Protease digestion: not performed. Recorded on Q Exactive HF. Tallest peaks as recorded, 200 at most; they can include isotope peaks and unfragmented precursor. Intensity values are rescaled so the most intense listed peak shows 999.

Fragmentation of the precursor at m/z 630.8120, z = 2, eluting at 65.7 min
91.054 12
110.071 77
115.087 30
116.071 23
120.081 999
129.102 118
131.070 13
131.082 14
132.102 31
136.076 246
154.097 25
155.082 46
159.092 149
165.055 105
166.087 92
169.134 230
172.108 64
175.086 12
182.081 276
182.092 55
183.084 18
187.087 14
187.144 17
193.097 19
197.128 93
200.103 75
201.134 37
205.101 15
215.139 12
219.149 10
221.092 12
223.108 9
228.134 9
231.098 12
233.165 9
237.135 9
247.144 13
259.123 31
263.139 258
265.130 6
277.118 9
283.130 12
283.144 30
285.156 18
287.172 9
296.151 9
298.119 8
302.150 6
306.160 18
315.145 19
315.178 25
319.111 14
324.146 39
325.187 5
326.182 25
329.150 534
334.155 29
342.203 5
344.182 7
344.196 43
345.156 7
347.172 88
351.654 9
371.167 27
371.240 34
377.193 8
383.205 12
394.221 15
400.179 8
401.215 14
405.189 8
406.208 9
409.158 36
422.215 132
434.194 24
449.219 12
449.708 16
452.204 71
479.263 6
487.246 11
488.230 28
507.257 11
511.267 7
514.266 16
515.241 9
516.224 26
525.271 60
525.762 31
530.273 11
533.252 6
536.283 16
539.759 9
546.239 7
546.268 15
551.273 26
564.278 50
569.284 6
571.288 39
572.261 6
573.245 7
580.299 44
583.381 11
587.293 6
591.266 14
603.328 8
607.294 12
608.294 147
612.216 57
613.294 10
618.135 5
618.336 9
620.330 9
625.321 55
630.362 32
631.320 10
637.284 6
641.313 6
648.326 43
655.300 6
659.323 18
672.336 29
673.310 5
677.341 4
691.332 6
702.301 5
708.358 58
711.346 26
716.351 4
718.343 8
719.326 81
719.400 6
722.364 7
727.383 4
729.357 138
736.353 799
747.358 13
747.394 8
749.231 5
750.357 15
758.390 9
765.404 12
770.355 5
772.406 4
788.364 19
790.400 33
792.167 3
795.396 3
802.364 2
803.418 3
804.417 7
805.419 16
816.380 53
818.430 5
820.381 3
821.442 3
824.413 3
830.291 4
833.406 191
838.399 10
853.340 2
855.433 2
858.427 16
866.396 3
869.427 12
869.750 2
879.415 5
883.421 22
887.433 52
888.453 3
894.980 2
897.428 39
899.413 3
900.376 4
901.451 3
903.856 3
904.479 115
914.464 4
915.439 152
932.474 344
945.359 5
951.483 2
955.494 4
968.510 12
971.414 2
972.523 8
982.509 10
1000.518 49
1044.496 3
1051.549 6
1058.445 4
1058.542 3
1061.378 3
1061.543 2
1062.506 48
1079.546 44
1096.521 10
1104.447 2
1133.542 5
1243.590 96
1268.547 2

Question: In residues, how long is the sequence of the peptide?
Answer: The peptide is 10 residues long.

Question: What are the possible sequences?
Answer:
1. NAVHWQPVFY - near certain

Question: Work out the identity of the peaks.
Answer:
182.081,y1
329.150,y2
525.271,y4
285.156,b3
422.215,b4
608.294,b5
736.353,b6
833.406,b7
932.474,b8
1079.546,b9
507.257,y4-H2O
405.189,b4-NH3
591.266,b5-NH3
718.343,b6-H2O
719.326,b6-NH3
816.380,b7-NH3
914.464,b8-H2O
394.221,a4
580.299,a5
708.358,a6
904.479,a8
1051.549,a9
169.134,internal PV-CO
197.128,internal PV
219.149,internal VF-CO
237.135,internal VH
247.144,internal VF
296.151,internal HW-CO
315.145,internal WQ
324.146,internal HW
325.187,internal QPV
344.196,internal PVF
452.204,internal HWQ
511.267,internal WQPV
551.273,internal VHWQ
110.071,imm(H)
120.081,imm(F)
136.076,imm(Y)
159.092,imm(W)
183.084,y1 isotope

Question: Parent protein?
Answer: Elongator complex protein 2 (ELP2, Q6IA86, Homo sapiens), residues 287 to 296.

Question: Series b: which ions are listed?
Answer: b3, b4, b5, b6, b7, b8 and b9.